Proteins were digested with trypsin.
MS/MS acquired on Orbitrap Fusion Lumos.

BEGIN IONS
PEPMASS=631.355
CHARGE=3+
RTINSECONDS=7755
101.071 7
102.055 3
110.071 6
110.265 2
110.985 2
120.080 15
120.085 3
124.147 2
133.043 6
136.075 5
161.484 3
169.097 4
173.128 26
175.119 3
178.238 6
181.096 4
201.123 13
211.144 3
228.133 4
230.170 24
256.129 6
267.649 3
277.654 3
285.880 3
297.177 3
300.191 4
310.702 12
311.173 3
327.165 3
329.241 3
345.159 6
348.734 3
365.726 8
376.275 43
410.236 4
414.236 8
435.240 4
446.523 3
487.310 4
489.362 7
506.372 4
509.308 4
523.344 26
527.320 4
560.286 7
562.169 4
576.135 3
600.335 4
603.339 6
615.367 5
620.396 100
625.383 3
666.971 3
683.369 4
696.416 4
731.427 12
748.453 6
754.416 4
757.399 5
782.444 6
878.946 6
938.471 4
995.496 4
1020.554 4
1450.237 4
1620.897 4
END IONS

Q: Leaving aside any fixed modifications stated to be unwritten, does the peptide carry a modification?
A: Yes, the peptide is modified: carbamidomethylation on C9 and a TMT 6/10/11-plex tag on K15.

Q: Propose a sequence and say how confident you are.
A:
* TVVNISSVC[Carbamidomethyl]ALQPFK[TMT6plex]: very high, 99%

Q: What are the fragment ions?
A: 101.071 Imm-Q | 120.080 Imm-F | 133.043 Imm-C(cam) | 173.128 a2 | 201.123 b2 | 228.133 internal-NI | 230.170 cleaved tag | 300.191 b3 | 310.702 y3++ | 345.159 internal-C[Carbamidomethyl]AL | 376.275 y1 | 410.236 internal-ALQP | 414.236 b4 | 509.308 b5-H2O | 523.344 y2 | 527.320 b5 | 620.396 y3 | 683.369 y10++ | 731.427 y4-NH3 | 748.453 y4 | 782.444 b8-H2O

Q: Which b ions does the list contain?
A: b2, b3, b4 and b5.

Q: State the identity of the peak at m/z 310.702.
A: The ion y3++ gives the peak at m/z 310.702; it corresponds to the last 3 residues (PFK), charge 2+.

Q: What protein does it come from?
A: Sepiapterin reductase (SPR, A0ABI7XKL8), residues 157 to 171.